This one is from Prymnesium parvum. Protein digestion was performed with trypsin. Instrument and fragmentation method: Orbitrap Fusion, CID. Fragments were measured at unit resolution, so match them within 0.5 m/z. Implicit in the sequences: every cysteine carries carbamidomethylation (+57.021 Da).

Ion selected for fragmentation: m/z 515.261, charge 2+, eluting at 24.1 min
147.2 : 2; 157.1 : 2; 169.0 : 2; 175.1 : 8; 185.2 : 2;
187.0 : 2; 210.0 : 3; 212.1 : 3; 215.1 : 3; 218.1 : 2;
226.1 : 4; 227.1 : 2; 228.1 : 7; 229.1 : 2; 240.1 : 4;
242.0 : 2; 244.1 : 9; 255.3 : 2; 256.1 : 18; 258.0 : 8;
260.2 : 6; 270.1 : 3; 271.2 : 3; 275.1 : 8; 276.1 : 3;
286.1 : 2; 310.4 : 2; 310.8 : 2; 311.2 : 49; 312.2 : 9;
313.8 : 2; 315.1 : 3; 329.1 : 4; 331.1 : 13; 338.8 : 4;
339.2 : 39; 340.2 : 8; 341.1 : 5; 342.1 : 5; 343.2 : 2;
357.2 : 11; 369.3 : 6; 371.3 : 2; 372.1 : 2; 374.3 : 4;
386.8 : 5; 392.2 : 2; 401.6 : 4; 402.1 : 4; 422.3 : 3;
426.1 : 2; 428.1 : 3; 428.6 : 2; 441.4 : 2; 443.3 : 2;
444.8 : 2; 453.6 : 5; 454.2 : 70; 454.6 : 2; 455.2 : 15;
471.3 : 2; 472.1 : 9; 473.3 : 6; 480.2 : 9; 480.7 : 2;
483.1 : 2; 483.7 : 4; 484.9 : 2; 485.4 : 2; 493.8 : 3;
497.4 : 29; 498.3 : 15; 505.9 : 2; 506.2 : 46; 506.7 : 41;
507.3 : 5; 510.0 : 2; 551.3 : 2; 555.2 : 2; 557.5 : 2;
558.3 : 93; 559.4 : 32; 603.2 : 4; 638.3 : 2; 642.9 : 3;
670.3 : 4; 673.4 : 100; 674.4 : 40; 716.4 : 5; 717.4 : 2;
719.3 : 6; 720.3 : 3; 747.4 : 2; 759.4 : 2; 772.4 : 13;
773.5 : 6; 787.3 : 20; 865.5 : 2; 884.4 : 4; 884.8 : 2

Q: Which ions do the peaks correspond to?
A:
218.1 → y2 +AK
275.1 → y3 +G
374.3 → y4 +V
558.3 → y6 +PS
673.4 → y7 +D
772.4 → y8 +V
187.0 → b2 +EG
258.0 → b3 +A
357.2 → b4 +V
472.1 → b5 +D
169.0 → b2-18
240.1 → b3-18
339.2 → b4-18
454.2 → b5-18
329.1 → a4
506.2 → parent-18(2+)
559.4 → y6 isotope
674.4 → y7 isotope
773.5 → y8 isotope

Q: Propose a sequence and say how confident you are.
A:
#1 EGAVDPSVGAK (0.99)

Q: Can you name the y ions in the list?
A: y2, y3, y4, y6, y7 and y8.

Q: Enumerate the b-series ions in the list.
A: b2, b3, b4 and b5.

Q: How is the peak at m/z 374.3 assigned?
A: The peak at m/z 374.3 belongs to y4, i.e. the last 4 residues (VGAK), charge 1+.

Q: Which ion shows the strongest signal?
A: The identity of the m/z 673.4 peak is y7: the last 7 residues (DPSVGAK), charge 1+.